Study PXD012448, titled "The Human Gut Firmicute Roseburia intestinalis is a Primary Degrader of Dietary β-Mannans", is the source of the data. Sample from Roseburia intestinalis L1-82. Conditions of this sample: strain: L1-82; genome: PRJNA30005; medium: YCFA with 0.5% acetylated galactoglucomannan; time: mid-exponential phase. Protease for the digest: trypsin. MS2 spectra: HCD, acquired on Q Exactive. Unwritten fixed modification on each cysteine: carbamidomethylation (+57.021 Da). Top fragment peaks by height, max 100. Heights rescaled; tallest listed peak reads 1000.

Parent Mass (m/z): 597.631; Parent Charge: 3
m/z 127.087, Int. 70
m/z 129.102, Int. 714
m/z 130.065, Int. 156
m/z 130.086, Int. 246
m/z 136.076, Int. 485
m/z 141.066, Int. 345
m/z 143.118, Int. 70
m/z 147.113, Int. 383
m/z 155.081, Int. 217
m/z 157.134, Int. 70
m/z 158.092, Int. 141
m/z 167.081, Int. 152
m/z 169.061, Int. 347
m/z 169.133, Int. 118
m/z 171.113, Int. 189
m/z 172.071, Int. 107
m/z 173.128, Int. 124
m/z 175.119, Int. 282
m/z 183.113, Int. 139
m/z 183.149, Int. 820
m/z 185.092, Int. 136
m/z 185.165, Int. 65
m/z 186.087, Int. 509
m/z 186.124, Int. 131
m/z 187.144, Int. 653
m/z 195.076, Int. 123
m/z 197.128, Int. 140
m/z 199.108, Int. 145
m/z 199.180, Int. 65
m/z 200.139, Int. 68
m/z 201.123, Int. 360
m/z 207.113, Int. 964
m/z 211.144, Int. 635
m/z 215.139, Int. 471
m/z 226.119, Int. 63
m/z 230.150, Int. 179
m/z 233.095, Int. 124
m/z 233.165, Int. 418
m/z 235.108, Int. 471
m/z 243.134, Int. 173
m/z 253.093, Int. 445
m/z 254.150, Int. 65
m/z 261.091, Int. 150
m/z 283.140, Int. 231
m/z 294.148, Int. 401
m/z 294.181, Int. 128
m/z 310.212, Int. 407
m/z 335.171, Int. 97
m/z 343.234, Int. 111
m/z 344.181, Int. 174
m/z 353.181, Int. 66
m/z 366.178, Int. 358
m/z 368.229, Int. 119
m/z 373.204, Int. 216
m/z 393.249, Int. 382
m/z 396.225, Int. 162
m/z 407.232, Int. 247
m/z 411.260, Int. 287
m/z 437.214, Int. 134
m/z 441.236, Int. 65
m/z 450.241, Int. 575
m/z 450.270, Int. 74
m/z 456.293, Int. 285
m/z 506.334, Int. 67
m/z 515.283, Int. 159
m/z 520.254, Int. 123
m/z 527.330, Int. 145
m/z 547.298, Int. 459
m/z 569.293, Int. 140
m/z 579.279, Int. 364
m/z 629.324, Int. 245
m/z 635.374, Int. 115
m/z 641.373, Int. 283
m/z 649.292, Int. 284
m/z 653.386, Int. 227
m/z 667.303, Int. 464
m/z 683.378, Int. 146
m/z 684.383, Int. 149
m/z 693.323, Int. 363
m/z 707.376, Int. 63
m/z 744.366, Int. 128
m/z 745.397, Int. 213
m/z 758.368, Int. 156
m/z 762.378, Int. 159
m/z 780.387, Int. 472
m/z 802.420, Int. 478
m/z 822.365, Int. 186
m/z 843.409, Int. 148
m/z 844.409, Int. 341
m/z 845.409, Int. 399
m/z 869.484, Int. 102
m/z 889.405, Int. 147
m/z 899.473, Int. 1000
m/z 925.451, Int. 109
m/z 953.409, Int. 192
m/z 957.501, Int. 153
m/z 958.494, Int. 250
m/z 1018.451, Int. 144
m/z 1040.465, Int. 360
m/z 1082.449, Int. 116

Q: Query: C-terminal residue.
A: K, that is, lysine.

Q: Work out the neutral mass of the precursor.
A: 1789.871 Da, from (m/z − 1.00728) × 3.

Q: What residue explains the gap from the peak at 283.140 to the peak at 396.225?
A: Difference 113.085, in line with leucine or isoleucine (L/I) (residue mass 113.084).

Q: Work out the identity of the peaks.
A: 129.102 (y1-H2O); 130.086 (y1-NH3); 147.113 (y1); 158.092 (a2); 169.061 (b2-NH3); 186.087 (b2); 230.150 (y2-CH4SO); 283.140 (b3); 294.148 (y2); 343.234 (y3-CH4SO); 368.229 (a4); 396.225 (b4); 407.232 (y3); 515.283 (y5-CH4SO); 579.279 (y5); 629.324 (y6-CH4SO); 693.323 (y6); 758.368 (y7-CH4SO); 822.365 (y7); 889.405 (y8-CH4SO); 953.409 (y8); 1018.451 (y9-CH4SO); 1082.449 (y9)

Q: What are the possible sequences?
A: ANPIVTIEMENGDIM[Oxidation]K (very strong)
Likely also present: DHIATELIPGPTPQFR [z=3] - 175.119 (y1); 253.093 (b2); 366.178 (b3); 437.214 (b4); 547.298 (y4); 667.303 (b6); 745.397 (y6); 780.387 (b7); 802.420 (y7); 899.473 (y8)